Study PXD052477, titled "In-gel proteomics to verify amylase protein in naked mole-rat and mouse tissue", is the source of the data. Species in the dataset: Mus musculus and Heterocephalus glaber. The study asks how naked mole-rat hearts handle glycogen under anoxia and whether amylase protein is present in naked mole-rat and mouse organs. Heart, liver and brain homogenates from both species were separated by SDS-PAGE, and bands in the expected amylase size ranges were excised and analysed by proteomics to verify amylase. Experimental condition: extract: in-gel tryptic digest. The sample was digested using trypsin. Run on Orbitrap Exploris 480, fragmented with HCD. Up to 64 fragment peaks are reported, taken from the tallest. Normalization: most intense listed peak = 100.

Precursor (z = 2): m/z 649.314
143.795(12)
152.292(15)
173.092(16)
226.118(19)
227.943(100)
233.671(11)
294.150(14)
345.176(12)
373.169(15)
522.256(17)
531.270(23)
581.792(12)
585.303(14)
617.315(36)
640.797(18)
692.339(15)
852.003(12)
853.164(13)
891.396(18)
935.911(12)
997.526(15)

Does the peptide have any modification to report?
Yes. The peptide carries the following: oxidation on M6 and oxidation on M10.

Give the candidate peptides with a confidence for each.
ATAEQM[Oxidation]KDIM[Oxidation]K, firm, 99%

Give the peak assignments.
ion	m/z
b3-H2O+	226.12
prec-NH3++	640.80
b8+	891.40
y4+	522.26
b2+	173.09
b4+	373.17
y2+	294.15
a4+	345.18

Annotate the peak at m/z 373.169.
m/z 373.169 is identified as b4+, representing the first 4 residues (ATAE), charge 1+.

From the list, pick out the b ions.
b2, b4 and b8.

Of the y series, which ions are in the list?
y2 and y4.

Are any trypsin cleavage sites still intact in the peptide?
After K7; 1 in total.